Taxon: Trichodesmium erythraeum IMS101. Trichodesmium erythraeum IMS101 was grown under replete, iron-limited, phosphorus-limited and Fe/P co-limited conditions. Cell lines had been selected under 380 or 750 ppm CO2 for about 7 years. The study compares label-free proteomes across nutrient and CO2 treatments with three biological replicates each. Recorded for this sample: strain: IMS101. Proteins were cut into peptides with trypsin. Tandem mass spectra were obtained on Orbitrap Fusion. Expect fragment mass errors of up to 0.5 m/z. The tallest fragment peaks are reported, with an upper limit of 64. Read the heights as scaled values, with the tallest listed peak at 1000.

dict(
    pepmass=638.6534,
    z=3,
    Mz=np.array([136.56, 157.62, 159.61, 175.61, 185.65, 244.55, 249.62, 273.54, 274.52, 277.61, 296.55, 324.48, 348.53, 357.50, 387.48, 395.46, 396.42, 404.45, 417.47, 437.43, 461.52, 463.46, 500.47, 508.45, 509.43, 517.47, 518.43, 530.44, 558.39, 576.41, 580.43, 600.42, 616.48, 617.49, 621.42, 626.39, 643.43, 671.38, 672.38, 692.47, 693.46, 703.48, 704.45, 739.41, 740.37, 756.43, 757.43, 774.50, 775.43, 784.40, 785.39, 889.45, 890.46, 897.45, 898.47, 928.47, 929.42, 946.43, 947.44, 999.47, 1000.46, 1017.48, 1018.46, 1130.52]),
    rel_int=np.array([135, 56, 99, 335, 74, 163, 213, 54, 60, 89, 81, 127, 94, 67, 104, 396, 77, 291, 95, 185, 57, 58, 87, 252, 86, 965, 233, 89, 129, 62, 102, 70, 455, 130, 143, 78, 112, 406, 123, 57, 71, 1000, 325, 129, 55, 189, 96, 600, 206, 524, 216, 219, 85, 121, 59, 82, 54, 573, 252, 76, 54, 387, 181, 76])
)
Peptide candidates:
1. YIC[Carbamidomethyl]YALLAGDASVLNDR [almost certain]
Mods: carbamidomethylation on C3; Calculated mass: 1912.9353 Da; Mass error: +1.6 ppm; Bond coverage: 12 of 16; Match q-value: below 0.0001; Protein match: Phycobilisome protein (Tery_0984, Q117G0); Location: 92-108; Protein's organism: Trichodesmium erythraeum; Order not shown by the fragments: Y1-C3, N15-R17
Marked peaks: {"404.45": "y3+", "437.43": "b3+", "500.47": "y10-H2O++ or y4-NH3+", "517.47": "y4+", "518.43": "y4+ 13C", "600.42": "b4+", "616.48": "y5+", "617.49": "y5+ 13C", "643.43": "a5+", "671.38": "b5+", "672.38": "b5+ 13C", "703.48": "y6+", "704.45": "y6+ 13C", "739.41": "y14++", "774.50": "y7+", "775.43": "y7+ 13C", "784.40": "b6+", "785.39": "b6+ 13C", "889.45": "y8+", "890.46": "y8+ 13C", "897.45": "b7+", "898.47": "b7+ 13C", "946.43": "y9+", "947.44": "y9+ 13C", "1017.48": "y10+", "1018.46": "y10+ 13C", "1130.52": "y11+"}